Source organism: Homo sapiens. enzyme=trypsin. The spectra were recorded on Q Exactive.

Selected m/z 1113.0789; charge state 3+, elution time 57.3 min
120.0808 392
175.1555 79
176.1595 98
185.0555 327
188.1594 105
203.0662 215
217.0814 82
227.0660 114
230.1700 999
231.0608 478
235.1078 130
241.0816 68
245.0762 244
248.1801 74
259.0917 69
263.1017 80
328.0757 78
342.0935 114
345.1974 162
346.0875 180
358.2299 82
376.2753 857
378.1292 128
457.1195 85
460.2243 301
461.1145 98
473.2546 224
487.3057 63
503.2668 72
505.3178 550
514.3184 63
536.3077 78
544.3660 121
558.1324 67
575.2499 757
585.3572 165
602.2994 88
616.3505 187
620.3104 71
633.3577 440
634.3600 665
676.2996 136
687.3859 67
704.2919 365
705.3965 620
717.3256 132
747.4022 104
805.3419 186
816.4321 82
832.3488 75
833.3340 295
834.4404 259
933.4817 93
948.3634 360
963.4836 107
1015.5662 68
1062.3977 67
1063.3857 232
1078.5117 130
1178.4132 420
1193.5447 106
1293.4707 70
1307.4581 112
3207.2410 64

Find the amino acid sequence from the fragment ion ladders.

At charge 3+, a precursor m/z of 1113.0789 gives a neutral mass of 3336.215 Da.

Starting from water plus a proton (19.018), the y series reads from the C-terminus:
y1 376.2753: +357.2575 = K(+229.16)
y2 505.3178: +129.0425 = E
y3 634.3600: +129.0422 = E
y4 705.3965: +71.0365 = A
y5 834.4404: +129.0439 = E
y6 963.4836: +129.0432 = E
y7 1078.5117: +115.0281 = D
y8 1193.5447: +115.0330 = D
Going from the last y ion to the whole peptide (MH+): 2143.68 = residues not identified by this step

Series: b; read from: N-terminus; start: a proton (1.007):
b1 345.1974: +344.1901 = D with the terminal +229.16
b2 460.2243: +115.0269 = D
b3 575.2499: +115.0256 = D
b4 704.2919: +129.0420 = E
b5 833.3340: +129.0421 = E
b6 948.3634: +115.0294 = D
b7 1063.3857: +115.0223 = D
b8 1178.4132: +115.0275 = D
b9 1307.4581: +129.0449 = E

b 1307.4581 plus y 1193.5447 differs from the neutral mass plus two protons by 837.23 = residues not identified by this step

Together the steps give (tmt)-DDDEEDDDE<gap 837.23>DDEEAEEK(tmt), with each open stretch written as its mass.

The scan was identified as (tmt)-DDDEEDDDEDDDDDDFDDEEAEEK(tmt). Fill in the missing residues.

DDDDDDF weighs 837.230, for the gap of 837.23.
The whole peptide comes to 3336.212 Da, against 3336.215 measured.

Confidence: 0.99
Fragment ions:
m/z 376.2753: y1
m/z 505.3178: y2
m/z 634.3600: y3
m/z 705.3965: y4
m/z 834.4404: y5
m/z 963.4836: y6
m/z 1078.5117: y7
m/z 1193.5447: y8
m/z 345.1974: b1
m/z 460.2243: b2
m/z 575.2499: b3
m/z 704.2919: b4
m/z 833.3340: b5
m/z 948.3634: b6
m/z 1063.3857: b7
m/z 1178.4132: b8
m/z 1307.4581: b9
m/z 487.3057: y2-H2O
m/z 616.3505: y3-H2O
m/z 687.3859: y4-H2O
m/z 816.4321: y5-H2O
m/z 676.2996: a4
m/z 805.3419: a5
m/z 203.0662: int(DD-CO)
m/z 217.0814: int(DE-CO)
m/z 227.0660: int(DE-H2O)
m/z 231.0608: int(DD)
m/z 235.1078: int(DF-CO)
m/z 241.0816: int(EE-H2O)
m/z 245.0762: int(DE)
m/z 259.0917: int(EE)
m/z 263.1017: int(DF)
m/z 346.0875: int(DDD)
m/z 378.1292: int(DDF)
m/z 461.1145: int(DDDD)
m/z 120.0808: immonium F
m/z 230.1700: whole tag